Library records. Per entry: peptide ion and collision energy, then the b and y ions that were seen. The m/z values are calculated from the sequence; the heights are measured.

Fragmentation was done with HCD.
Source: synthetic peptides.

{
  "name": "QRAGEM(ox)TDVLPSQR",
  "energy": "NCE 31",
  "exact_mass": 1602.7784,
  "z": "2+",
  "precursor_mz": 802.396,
  "mz_values": [175.12, 285.17, 487.26, 542.27, 600.35, 699.41, 814.44, 905.38, 915.49, 1117.53, 1319.63, 1429.67],
  "intensity_values": [43, 15, 55, 11, 16, 100, 21, 34, 9, 30, 11, 11],
  "label": ["y1+", "b2+", "y4+", "b5+", "y5+", "y6+", "y7+", "b8+", "y8+", "b10+", "y12+", "b13+"]
}

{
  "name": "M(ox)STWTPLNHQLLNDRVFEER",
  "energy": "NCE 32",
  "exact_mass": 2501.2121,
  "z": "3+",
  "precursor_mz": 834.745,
  "mz_values": [175.12, 235.07, 304.16, 336.12, 580.27, 679.34, 778.40, 835.42, 835.44, 891.97, 940.49, 991.02, 1084.06, 1134.58, 1178.10],
  "intensity_values": [11, 30, 15, 6, 3, 5, 12, 80, 80, 6, 100, 46, 28, 11, 6],
  "label": ["y1+", "b2+", "y2+", "b3+", "y4+", "y5+", "y12++", "y13++", "y6+", "y14++", "y15++", "y16++", "y17++", "y18++", "y19++"]
}

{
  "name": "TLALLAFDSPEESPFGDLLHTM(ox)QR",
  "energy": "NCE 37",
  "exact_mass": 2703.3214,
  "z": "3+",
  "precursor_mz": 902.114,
  "mz_values": [175.12, 215.14, 286.18, 303.18, 344.66, 399.26, 450.21, 512.34, 543.77, 551.26, 583.38, 665.83, 688.32, 709.35, 773.87, 801.40, 838.39, 886.92, 914.49, 930.43, 987.95, 1029.51, 1061.48, 1086.54, 1097.00, 1153.54, 1233.60, 1330.66, 1417.69, 1546.73, 1675.77, 1772.83],
  "intensity_values": [8, 82, 100, 7, 1, 25, 6, 5, 1, 16, 2, 12, 21, 5, 2, 8, 1, 8, 10, 4, 1, 4, 1, 8, 1, 1, 3, 19, 8, 2, 1, 2],
  "label": ["y1+", "b2+", "b3+", "y2+", "y5++", "b4+", "y3+", "b5+", "y9++", "y4+", "b6+", "y11++", "y5+", "y12++", "y13++", "y6+", "y14++", "y15++", "y7+", "y16++", "y17++", "y8+", "y18++", "y9+", "y19++", "y20++", "y10+", "y11+", "y12+", "y13+", "y14+", "y15+"]
}

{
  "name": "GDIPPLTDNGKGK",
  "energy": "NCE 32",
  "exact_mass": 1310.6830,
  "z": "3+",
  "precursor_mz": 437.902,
  "mz_values": [147.11, 173.06, 204.13, 252.15, 286.14, 332.23, 360.19, 389.25, 416.73, 465.26, 503.29, 513.78, 618.32, 719.37, 832.45, 929.51],
  "intensity_values": [30, 11, 25, 4, 8, 4, 6, 12, 5, 69, 17, 100, 13, 48, 22, 39],
  "label": ["y1+", "b2+", "y2+", "y5++", "b3+", "y3+", "y7++", "y4+", "y8++", "y9++", "y5+", "y10++", "y6+", "y7+", "y8+", "y9+"]
}

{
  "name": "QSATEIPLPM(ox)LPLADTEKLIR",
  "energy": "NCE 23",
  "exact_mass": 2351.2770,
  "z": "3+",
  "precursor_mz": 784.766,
  "mz_values": [175.12, 216.10, 287.14, 380.24, 388.18, 401.29, 437.75, 473.27, 517.23, 529.38, 578.34, 630.31, 634.88, 727.36, 756.93, 759.47, 813.47, 840.45, 861.99, 874.50, 918.54, 945.54, 983.06, 1033.58, 1058.62, 1069.10, 1084.53, 1112.62, 1155.67, 1197.62, 1268.76, 1512.85, 1722.98],
  "intensity_values": [1, 6, 4, 1, 2, 1, 1, 1, 6, 1, 7, 11, 1, 1, 42, 1, 3, 3, 100, 2, 14, 1, 5, 6, 1, 5, 1, 2, 9, 1, 1, 2, 1],
  "label": ["y1+", "b2+", "b3+", "y6++", "b4+", "y3+", "y7++", "y8++", "b5+", "y4+", "y10++", "b6+", "y11++", "b7+", "y13++", "y6+", "y14++", "b8+", "y15++", "y7+", "y16++", "y8+", "y17++", "y18++", "y9+", "y19++", "b10+", "y20++", "y10+", "b11+", "y11+", "y13+", "y15+"]
}

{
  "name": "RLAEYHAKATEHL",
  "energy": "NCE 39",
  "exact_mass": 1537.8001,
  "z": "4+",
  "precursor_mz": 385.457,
  "mz_values": [132.10, 269.16, 270.19, 341.23, 385.21, 385.70, 398.20, 453.74, 470.27, 485.27, 499.25, 520.79, 570.29, 633.34, 698.38, 769.42, 770.39, 841.43],
  "intensity_values": [22, 75, 65, 70, 2, 20, 10, 4, 100, 5, 8, 2, 11, 52, 6, 6, 8, 5],
  "label": ["y1+", "y2+", "b2+", "b3+", "y7++", "b6++", "y3+", "y8++", "b4+", "b8++", "y4+", "b9++", "y5+", "b5+", "y6+", "y7+", "b6+", "b7+"]
}

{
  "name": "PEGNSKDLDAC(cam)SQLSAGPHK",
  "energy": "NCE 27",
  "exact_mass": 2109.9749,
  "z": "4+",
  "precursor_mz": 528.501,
  "mz_values": [147.11, 191.12, 227.10, 255.15, 284.12, 284.17, 298.66, 307.15, 355.20, 364.66, 381.22, 398.17, 419.23, 421.21, 438.25, 462.75, 478.72, 485.20, 500.24, 509.28, 514.24, 594.25, 596.32, 613.29, 628.97, 635.80, 637.77, 655.63, 671.98, 692.34, 701.80, 709.40, 728.32, 749.85, 758.34, 837.46, 924.49],
  "intensity_values": [10, 3, 7, 4, 3, 4, 16, 3, 13, 10, 5, 3, 3, 5, 27, 4, 19, 2, 4, 41, 21, 26, 100, 5, 8, 11, 18, 5, 8, 7, 35, 41, 5, 9, 4, 5, 4],
  "label": ["y1+", "y3++", "b2+", "y5++", "b3+", "y2+", "y6++", "b6++", "y7++", "b7++", "y3+", "b4+", "y8++", "b8++", "y4+", "y9++", "b9++", "b5+", "y14+++", "y5+", "b10++", "b11++", "y6+", "b6+", "y18+++", "y12++", "b12++", "b19+++", "y19+++", "y13++", "b13++", "y7+", "b7+", "y14++", "b14++", "y8+", "y9+"]
}

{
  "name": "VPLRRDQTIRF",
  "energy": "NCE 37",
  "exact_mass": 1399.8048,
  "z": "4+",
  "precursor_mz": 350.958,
  "mz_values": [166.09, 197.13, 322.19, 402.24, 434.59, 435.27, 468.26, 536.32, 664.38, 779.40],
  "intensity_values": [48, 6, 41, 14, 100, 63, 17, 46, 74, 22],
  "label": ["y1+", "b2+", "y2+", "y9+++", "y10+++", "y3+", "y7++", "y4+", "y5+", "y6+"]
}

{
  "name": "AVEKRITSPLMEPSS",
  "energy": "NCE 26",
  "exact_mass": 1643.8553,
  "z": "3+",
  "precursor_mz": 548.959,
  "mz_values": [106.05, 171.11, 193.08, 290.13, 443.26, 548.33, 613.85, 678.37, 770.41, 885.52],
  "intensity_values": [22, 21, 8, 28, 9, 92, 19, 100, 16, 6],
  "label": ["y1+", "b2+", "y2+", "y3+", "b8++", "b10++", "b11++", "b12++", "b14++", "b8+"]
}

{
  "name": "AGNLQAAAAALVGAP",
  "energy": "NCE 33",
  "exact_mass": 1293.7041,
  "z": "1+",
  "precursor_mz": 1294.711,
  "mz_values": [129.07, 243.11, 356.19, 484.25, 555.29, 626.33, 697.36, 768.40, 839.44, 952.52],
  "intensity_values": [12, 19, 69, 65, 59, 45, 68, 90, 100, 34],
  "label": ["b2+", "b3+", "b4+", "b5+", "b6+", "b7+", "b8+", "b9+", "b10+", "b11+"]
}

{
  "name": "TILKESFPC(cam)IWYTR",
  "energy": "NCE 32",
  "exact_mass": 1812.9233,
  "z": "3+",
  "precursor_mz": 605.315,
  "mz_values": [175.12, 215.14, 276.17, 313.16, 328.22, 336.70, 369.70, 410.23, 439.23, 449.72, 456.32, 458.76, 498.24, 538.78, 571.78, 585.36, 615.29, 625.31, 672.39, 738.39, 743.86, 800.40, 819.46, 856.95, 898.42, 916.51, 995.48, 1076.54, 1142.55, 1189.63, 1229.58, 1358.62],
  "intensity_values": [11, 27, 9, 2, 3, 1, 1, 1, 40, 1, 1, 1, 32, 1, 1, 5, 1, 100, 9, 47, 5, 4, 20, 1, 26, 1, 28, 5, 2, 1, 4, 6],
  "label": ["y1+", "b2+", "y2+", "y4++", "b3+", "b6++", "y5++", "b7++", "y3+", "y6++", "b4+", "b8++", "y7++", "b9++", "y8++", "b5+", "y9++", "y4+", "b6+", "y5+", "y11++", "y12++", "b7+", "y13++", "y6+", "b8+", "y7+", "b9+", "y8+", "b10+", "y9+", "y10+"]
}

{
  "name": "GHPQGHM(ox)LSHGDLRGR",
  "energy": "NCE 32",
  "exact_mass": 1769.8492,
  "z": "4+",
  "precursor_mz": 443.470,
  "mz_values": [130.09, 175.12, 195.09, 239.11, 251.17, 307.64, 405.72, 420.20, 449.24, 493.91, 501.33, 505.78, 526.26, 579.30, 676.34, 740.37],
  "intensity_values": [3, 6, 96, 4, 100, 3, 10, 5, 16, 5, 5, 23, 59, 11, 19, 5],
  "label": ["y3+++", "y1+", "b2+", "b5++", "y4++", "b6++", "y7++", "b4+", "y8++", "y13+++", "y4+", "y9++", "y14+++", "y10++", "y12++", "y13++"]
}

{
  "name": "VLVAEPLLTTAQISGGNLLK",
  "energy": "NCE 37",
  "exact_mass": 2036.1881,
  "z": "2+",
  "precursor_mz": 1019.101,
  "mz_values": [147.11, 213.16, 260.20, 312.23, 373.28, 383.27, 487.32, 544.35, 601.37, 688.40, 801.48, 929.54, 1000.58, 1101.63, 1202.67, 1315.76, 1525.89],
  "intensity_values": [6, 100, 5, 37, 5, 9, 7, 8, 19, 25, 17, 9, 16, 10, 17, 9, 21],
  "label": ["y1+", "b2+", "y2+", "b3+", "y3+", "b4+", "y4+", "y5+", "y6+", "y7+", "y8+", "y9+", "y10+", "y11+", "y12+", "y13+", "y15+"]
}